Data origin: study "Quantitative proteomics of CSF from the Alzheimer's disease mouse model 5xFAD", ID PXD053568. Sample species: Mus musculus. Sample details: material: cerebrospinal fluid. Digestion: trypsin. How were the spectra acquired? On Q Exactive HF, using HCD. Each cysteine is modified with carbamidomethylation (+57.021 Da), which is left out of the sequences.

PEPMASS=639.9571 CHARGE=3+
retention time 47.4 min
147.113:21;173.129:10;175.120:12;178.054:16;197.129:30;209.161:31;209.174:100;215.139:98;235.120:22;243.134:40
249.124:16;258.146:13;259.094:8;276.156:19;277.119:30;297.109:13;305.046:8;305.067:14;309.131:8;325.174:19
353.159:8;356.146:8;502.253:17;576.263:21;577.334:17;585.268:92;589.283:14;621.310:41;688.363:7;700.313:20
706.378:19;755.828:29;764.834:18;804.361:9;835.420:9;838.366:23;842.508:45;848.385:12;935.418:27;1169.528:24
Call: EIFETEPHSCVSPEEK
Probability correct: 0.99
Calculated mass: 1916.8462 Da
Mass error: +1.7 ppm
Share of listed intensity explained: 58%
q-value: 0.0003
Precursor neutral mass: 1916.849 Da
Residues the ladder does not order: E1-I2, T5-E6, P7-H8, C10-V11, P13-E14
Peak annotations: 215.139 (a2); 585.268 (y10++); 243.134 (b2); 277.119 (int FE); 755.828 (y13-H2O++); 935.418 (y8); 1169.528 (y10); 838.366 (y14++); 235.120 (int PH); 576.263 (y10-H2O++); 147.113 (y1); 700.313 (y12++); 276.156 (y2); 764.834 (y13++); 502.253 (y4); 249.124 (int FE-CO); 589.283 (y5); 258.146 (y2-H2O); 848.385 (y7); 356.146 (int PEE); 259.094 (int EE)